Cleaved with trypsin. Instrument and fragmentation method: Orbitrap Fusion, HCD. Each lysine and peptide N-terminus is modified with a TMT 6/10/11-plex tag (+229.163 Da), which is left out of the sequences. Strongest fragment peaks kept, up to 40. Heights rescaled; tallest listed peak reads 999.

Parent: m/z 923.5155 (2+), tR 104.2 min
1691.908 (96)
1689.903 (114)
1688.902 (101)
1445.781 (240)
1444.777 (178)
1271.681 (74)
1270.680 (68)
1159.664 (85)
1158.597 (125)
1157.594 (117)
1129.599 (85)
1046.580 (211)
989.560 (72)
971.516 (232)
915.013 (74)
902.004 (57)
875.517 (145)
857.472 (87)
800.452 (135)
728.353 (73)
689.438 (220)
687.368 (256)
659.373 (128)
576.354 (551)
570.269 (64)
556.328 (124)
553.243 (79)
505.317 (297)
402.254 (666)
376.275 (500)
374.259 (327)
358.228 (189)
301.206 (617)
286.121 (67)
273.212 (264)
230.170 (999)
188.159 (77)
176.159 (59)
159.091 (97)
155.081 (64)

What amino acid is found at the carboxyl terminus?
K, that is, lysine.

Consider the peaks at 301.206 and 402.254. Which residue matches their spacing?
Subtraction gives 101.048, which matches the residue mass of threonine (T) (101.048).

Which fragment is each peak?
y1 +K	376.275
y2 +E	505.317
y3 +A	576.354
y4 +I	689.438
y5 +W	875.517
y6 +N	989.560
y7 +G	1046.580
y8 +L	1159.664
y11 +PGM	1444.777
b1 +A	301.206
b2 +T	402.254
b4 +PG	556.328
b5 +M	687.368
b6 +L	800.452
b7 +G	857.472
b8 +N	971.516
b9 +W	1157.594
b10 +I	1270.680
a1	273.212
a2	374.259
a5	659.373
a9	1129.599
internal PG	155.081
internal PGM	286.121
internal PGMLGN	570.269
immonium W	159.091
cleaved tag	230.170
b9 isotope	1158.597
b10 isotope	1271.681
y11 isotope	1445.781

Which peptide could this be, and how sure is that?
ATPGMLGNWIAEK, secure, 99%

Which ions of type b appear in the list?
b1, b2, b4, b5, b6, b7, b8, b9 and b10.

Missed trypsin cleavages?
Missed cleavages: none.